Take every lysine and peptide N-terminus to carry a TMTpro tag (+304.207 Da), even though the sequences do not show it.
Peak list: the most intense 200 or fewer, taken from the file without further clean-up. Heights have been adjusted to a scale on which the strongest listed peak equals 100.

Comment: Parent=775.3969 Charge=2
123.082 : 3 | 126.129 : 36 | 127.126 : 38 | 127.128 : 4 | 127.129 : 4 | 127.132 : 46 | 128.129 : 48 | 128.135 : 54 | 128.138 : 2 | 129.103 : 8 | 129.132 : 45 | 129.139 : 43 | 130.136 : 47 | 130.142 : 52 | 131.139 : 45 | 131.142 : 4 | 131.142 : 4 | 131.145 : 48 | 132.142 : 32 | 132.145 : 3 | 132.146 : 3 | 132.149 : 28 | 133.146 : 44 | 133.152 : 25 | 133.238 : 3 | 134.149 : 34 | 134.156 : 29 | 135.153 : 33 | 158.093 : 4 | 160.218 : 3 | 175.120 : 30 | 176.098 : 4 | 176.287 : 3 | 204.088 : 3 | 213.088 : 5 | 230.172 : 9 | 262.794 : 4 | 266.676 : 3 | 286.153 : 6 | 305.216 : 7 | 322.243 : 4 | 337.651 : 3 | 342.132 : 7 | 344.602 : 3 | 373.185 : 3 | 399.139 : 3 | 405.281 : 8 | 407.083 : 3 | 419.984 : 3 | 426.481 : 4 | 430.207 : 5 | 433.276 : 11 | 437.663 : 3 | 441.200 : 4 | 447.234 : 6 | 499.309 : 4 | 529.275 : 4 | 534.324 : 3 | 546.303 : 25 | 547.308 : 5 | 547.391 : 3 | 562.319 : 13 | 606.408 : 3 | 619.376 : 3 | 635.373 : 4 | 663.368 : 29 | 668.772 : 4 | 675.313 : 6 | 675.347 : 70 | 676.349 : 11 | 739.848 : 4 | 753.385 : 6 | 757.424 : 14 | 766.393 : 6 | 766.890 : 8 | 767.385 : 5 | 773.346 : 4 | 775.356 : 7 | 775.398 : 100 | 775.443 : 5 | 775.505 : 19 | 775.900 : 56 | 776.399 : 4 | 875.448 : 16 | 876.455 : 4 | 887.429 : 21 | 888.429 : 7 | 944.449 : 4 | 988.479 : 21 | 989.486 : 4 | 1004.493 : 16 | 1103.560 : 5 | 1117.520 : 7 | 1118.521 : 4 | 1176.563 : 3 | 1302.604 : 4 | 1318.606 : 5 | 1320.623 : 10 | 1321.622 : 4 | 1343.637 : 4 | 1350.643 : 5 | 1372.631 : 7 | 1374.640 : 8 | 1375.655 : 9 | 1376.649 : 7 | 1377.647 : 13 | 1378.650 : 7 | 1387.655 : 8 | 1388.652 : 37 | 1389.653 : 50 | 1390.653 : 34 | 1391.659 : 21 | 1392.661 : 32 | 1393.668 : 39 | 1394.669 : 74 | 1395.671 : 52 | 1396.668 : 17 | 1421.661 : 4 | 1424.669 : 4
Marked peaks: 126.129 tag reporter; 127.126 tag reporter; 127.128 tag reporter; 127.129 tag reporter; 127.132 tag reporter; 128.129 tag reporter; 128.135 tag reporter; 128.138 tag reporter; 129.132 tag reporter; 129.139 tag reporter; 130.136 tag reporter; 130.142 tag reporter; 131.139 tag reporter; 131.142 tag reporter; 131.142 tag reporter; 131.145 tag reporter; 132.142 tag reporter; 132.145 tag reporter; 132.146 tag reporter; 132.149 tag reporter; 133.146 tag reporter; 133.152 tag reporter; 134.149 tag reporter; 134.156 tag reporter; 135.153 tag reporter; 158.093 y1-NH3; 175.120 y1; 213.088 internal PD; 286.153 y2-NH3; 305.216 cleaved tag; 342.132 internal PDE; 373.185 y3-NH3; 405.281 a1; 430.207 y4-NH3; 433.276 b1; 441.200 internal PDEV; 447.234 y4; 529.275 y5-NH3; 534.324 a2; 546.303 y5; 547.308 y5 iso1; 562.319 b2; 635.373 a3; 663.368 b3; 675.347 y6; 676.349 y6 iso1; 766.393 prec-H2O(2+); 766.890 prec-NH3(2+); 767.385 prec-NH3(2+) iso1; 773.346 y7-NH3; 775.398 prec(2+); 775.900 prec(2+) iso1; 776.399 prec(2+) iso2; 875.448 b5; 876.455 b5 iso1; 887.429 y8; 888.429 y8 iso1; 988.479 y9; 989.486 y9 iso1; 1004.493 b6; 1103.560 b7; 1117.520 y10; 1118.521 y10 iso1
Best candidate: QETPDEVGSQR
Assignment confidence: 99%
PTMs: only the fixed ones; Molecular formula: C57[13C]7H105N17[15N]2O25; Matched intensity: 68%; Organism: Mus musculus

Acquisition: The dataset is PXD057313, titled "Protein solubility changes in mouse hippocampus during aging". The sample originates from Mus musculus. The sample: run type: fraction series; material: hippocampus; fraction: 7. Digestion was done with trypsin. The peptide ions were fragmented by HCD; the mass spectrometer was Orbitrap Exploris 480.